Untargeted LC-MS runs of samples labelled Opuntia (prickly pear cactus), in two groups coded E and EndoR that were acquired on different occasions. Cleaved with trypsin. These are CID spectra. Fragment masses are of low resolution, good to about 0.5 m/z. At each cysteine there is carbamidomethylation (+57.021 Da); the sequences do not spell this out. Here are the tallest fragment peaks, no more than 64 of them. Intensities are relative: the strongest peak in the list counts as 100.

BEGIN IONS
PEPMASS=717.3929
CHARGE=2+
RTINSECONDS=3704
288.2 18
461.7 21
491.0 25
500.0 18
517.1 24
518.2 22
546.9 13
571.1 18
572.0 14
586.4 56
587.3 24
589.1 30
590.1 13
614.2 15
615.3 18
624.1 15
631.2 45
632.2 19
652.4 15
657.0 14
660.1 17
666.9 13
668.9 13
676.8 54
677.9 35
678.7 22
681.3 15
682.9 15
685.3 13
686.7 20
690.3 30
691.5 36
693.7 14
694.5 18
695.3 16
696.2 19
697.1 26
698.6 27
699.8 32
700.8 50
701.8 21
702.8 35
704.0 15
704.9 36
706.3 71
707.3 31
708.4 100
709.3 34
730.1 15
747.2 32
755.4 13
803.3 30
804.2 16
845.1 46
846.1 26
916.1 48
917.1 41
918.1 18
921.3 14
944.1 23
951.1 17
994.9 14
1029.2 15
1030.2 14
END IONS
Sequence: GSLFLADVNTQLR (high)
PTMs: none
Chemical formula: C63H104N18O20
Mass error: +2.7 ppm
Intensity explained: 28%
Peak annotations:
m/z 500.0: b5-H2O or y4-NH3
m/z 517.1: y4
m/z 571.1: b6-H2O
m/z 589.1: b6
m/z 590.1: b6 isotope
m/z 631.2: y5
m/z 632.2: y5 isotope
m/z 708.4: prec-H2O^2
m/z 730.1: y6
m/z 803.3: b8
m/z 804.2: b8 isotope
m/z 845.1: y7
m/z 846.1: y7 isotope
m/z 916.1: y8
m/z 1029.2: y9